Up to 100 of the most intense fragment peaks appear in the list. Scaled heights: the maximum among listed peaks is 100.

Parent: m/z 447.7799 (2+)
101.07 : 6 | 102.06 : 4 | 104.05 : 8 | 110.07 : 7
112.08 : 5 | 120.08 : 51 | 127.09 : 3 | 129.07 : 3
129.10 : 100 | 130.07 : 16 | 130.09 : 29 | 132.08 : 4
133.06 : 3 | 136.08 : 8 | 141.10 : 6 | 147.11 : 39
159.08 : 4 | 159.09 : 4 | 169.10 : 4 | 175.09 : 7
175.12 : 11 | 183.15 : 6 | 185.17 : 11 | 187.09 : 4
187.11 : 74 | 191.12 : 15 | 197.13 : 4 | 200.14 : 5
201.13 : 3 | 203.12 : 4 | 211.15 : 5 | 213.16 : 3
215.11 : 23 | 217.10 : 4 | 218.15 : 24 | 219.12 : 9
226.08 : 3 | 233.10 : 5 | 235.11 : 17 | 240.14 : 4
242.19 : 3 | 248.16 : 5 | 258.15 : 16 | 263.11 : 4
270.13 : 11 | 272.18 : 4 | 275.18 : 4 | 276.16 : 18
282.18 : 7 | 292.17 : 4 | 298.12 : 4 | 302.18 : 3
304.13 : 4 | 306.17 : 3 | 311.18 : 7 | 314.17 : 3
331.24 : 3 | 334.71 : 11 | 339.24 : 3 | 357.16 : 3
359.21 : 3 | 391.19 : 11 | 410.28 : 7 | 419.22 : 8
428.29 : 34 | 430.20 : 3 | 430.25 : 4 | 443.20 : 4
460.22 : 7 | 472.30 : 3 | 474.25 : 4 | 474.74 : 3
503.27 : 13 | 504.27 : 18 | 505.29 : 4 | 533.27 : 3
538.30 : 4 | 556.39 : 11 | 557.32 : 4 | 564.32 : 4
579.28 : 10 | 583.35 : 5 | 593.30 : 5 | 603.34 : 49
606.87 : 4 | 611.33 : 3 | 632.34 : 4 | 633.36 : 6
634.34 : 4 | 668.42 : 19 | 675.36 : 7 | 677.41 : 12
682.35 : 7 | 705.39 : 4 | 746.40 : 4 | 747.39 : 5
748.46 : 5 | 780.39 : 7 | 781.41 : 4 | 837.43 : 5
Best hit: [-17.0265]-QNIKPIAK
Estimated confidence: high, 99%
Elemental formula: C41H71N11O11 | Calculated monoisotopic mass: 893.5335 Da | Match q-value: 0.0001 | Neutral mass: 893.545 Da
Fragment matches:
immonium Q: 101.07
y1-H2O: 129.10
y1-NH3: 130.09
y1: 147.11
y2-H2O: 200.14
y2-NH3: 201.13
y2: 218.15
b2: 226.08
a3: 311.18
y3: 331.24
y4-H2O: 410.28
y4: 428.29
y5: 556.39
b5: 564.32
b6: 677.41

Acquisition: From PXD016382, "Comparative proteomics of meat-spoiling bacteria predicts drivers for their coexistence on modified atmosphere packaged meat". Conditions of this sample: material: bacterial cells; medium: meat simulation medium; time: exponential growth phase. Digested with trypsin. Spectra from Q Exactive HF-X, fragmentation method HCD.